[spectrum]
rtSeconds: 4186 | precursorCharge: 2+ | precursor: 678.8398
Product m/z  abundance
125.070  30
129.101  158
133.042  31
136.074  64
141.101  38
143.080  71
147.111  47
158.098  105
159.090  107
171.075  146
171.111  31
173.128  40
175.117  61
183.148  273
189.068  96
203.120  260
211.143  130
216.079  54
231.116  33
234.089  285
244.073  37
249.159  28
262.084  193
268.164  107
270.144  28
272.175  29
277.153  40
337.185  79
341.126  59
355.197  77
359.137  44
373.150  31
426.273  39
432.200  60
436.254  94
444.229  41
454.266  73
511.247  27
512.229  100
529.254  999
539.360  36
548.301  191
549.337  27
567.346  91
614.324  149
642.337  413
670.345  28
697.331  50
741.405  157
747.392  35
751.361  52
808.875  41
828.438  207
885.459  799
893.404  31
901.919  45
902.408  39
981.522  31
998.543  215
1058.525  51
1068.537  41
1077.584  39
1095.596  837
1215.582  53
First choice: C[+57.0215]TPLGSVLPPC[+57.0215]R
Confidence: 0.99
Competing matches: none close
Error: -2.9 ppm | Bond coverage: 7 of 11 | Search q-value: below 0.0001
Fragment annotation:
m/z 133.04: a1
m/z 171.11: int(LG)
m/z 175.12: y1
m/z 183.15: int(PL-CO)
m/z 211.14: int(PL)
m/z 234.09: a2
m/z 244.07: b2-H2O
m/z 262.08: b2
m/z 268.16: int(PLG)
m/z 341.13: b3-H2O
m/z 355.20: int(PLGS)
m/z 359.14: b3
m/z 432.20: y3
m/z 454.27: int(PLGSV)
m/z 511.25: y4-H2O
m/z 512.23: y4-NH3
m/z 548.30: y10++
m/z 567.35: int(PLGSVL)
m/z 642.34: y5
m/z 697.33: b7-H2O
m/z 741.41: y6
m/z 885.46: y8
m/z 981.52: y9-NH3
m/z 998.54: y9
m/z 1077.58: y10-H2O
m/z 1095.60: y10

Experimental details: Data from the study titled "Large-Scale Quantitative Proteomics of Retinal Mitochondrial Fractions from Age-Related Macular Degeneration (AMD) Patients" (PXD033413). Source organism: Homo sapiens. Conditions of this sample: material: retinal pigment epithelium, organelle-enriched fraction; clinical group: early AMD (Minnesota Grading System stage 2). The peptides result from digestion with trypsin. Instrument used: Orbitrap Fusion Lumos.